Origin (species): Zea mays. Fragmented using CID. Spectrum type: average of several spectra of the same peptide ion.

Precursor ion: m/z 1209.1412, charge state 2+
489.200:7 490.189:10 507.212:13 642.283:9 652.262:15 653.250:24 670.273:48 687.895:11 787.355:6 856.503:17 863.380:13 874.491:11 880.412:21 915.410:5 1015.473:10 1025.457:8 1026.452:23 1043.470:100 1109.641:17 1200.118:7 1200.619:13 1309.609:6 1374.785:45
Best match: QQSYYPLYPPAPGVPLDLSLAK, probable
Modified residues: none
Elemental formula: C115H173N25O32
Explained intensity: 96%
Order not shown by the fragments: Q1-Y4, P6-L7, P9-A11, P12-V14, P15-K22
Matched peaks: 1043.470 -> b8; 670.273 -> b5; 1374.785 -> y14; 653.250 -> b5-NH3; 1026.452 -> b8-NH3; 880.412 -> b7; 1109.641 -> y11; 856.503 -> y8; 652.262 -> b5-H2O; 1200.619 -> parent-NH3++; 863.380 -> b7-NH3; 507.212 -> b4; 687.895 -> y14++; 874.491 -> y17++; 1015.473 -> a8; 490.189 -> b4-NH3; 642.283 -> a5; 1025.457 -> b8-H2O; 1200.118 -> parent-H2O++; 489.200 -> b4-H2O